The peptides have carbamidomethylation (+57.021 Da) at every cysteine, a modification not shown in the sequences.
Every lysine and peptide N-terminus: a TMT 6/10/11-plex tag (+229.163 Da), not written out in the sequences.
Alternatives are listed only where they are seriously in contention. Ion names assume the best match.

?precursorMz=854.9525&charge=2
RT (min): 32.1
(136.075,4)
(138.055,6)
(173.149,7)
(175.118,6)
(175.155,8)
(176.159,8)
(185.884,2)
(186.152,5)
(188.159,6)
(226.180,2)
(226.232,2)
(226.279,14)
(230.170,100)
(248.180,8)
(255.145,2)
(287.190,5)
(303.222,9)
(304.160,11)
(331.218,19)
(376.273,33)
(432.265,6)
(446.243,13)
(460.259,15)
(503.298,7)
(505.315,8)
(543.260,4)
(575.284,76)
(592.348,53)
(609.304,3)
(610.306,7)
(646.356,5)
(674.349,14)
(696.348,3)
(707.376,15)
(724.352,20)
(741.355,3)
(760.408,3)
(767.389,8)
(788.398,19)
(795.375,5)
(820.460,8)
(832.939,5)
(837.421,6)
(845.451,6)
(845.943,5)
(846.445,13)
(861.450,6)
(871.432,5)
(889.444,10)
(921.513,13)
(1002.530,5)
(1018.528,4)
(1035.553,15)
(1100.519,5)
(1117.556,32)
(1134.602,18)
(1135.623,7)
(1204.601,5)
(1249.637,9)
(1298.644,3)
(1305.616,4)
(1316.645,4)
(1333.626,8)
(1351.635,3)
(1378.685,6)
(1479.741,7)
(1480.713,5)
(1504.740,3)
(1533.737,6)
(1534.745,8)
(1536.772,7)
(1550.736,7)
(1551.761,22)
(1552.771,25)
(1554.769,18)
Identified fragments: 376.273 [y_1] | 505.315 [y_2] | 592.348 [y_3] | 707.376 [y_4] | 820.460 [y_5] | 921.513 [y_6] | 1035.553 [y_7] | 1134.602 [y_8] | 1249.637 [y_9] | 1378.685 [y_10] | 331.218 [b_1] | 460.259 [b_2] | 575.284 [b_3] | 674.349 [b_4] | 788.398 [b_5] | 889.444 [b_6] | 1002.530 [b_7] | 1117.556 [b_8] | 1204.601 [b_9] | 1333.626 [b_10] | 1018.528 [y_7-NH3] | 871.432 [b_6-H2O] | 1100.519 [b_8-NH3] | 303.222 [a_1] | 432.265 [a_2] | 646.356 [a_4] | 861.450 [a_6] | 845.943 [parent-H2O++] | 846.445 [parent-NH3++] | 230.170 [tag ion]
Top hit: TEDVNTLDSEK, 99%
Molecular formula: C66[13C]8H123N15[15N]2O28
Bonds covered: 10 of 10
Protein: Serine/threonine-protein phosphatase 6 regulatory ankyrin repeat subunit B (ANKRD44, Q8N8A2)
Protein positions: 31-41
Organism: Homo sapiens
Precursor neutral mass: 1707.890 Da

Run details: The sample was taken from Homo sapiens. Experimental condition: strain: SaOS-2; material: osteosarcoma cells; tmt mix: MST4 overexpression and empty vector control, three replicates each. Cleavage enzyme: trypsin. These are HCD spectra acquired on Orbitrap Fusion.